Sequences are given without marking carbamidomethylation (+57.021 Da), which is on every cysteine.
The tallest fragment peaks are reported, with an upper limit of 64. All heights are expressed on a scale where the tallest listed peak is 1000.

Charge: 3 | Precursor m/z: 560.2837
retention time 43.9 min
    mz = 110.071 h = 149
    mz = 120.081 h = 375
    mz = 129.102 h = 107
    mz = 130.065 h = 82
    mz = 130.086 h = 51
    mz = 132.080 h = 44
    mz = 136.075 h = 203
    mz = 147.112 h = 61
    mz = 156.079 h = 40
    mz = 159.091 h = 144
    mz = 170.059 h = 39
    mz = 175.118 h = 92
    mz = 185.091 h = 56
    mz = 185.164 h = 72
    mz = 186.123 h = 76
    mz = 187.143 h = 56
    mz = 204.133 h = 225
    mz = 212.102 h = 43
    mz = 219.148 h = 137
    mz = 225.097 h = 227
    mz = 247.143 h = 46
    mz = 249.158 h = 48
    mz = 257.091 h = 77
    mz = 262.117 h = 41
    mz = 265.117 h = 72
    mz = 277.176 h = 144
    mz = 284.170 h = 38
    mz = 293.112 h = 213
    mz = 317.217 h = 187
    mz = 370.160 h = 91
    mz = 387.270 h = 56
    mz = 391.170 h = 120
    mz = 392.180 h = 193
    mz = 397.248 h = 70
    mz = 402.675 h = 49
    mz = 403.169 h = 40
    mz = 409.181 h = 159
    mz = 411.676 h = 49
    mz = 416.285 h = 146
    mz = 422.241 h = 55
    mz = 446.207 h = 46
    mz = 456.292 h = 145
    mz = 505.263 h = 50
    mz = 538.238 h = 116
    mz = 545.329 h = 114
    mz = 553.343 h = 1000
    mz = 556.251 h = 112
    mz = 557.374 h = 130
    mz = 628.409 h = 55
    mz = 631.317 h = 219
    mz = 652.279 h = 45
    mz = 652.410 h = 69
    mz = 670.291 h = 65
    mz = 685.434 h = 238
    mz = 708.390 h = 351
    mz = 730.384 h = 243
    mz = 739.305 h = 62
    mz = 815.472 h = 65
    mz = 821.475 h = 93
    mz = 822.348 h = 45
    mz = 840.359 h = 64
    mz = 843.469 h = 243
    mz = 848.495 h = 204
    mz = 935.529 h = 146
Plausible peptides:
#1 HSPSFNSTIYEVIGK (0.99)
Formula: C76H115N19O24
Mass error: -4.1 ppm
Explained intensity: 42%
Species: Homo sapiens
Observed mass: 1677.829 Da
Stretches of unproven order: H1-S2, P3-S4, S7-T8
Peak identities: 147.112: y1; 204.133: y2; 317.217: y3; 416.285: y4; 545.329: y5; 708.390: y6; 821.475: y7; 225.097: b2; 409.181: b4; 556.251: b5; 670.291: b6; 129.102: y1-H2O; 130.086: y1-NH3; 186.123: y2-H2O; 391.170: b4-H2O; 538.238: b5-H2O; 652.279: b6-H2O; 370.160: b7-H2O^2; 840.359: b8-H2O; 392.180: int. YEV; 505.263: int. IYEV; 110.071: imm(H); 120.081: imm(F); 136.075: imm(Y)

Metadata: The biological material was derived from Homo sapiens. The peptide ions were fragmented by HCD.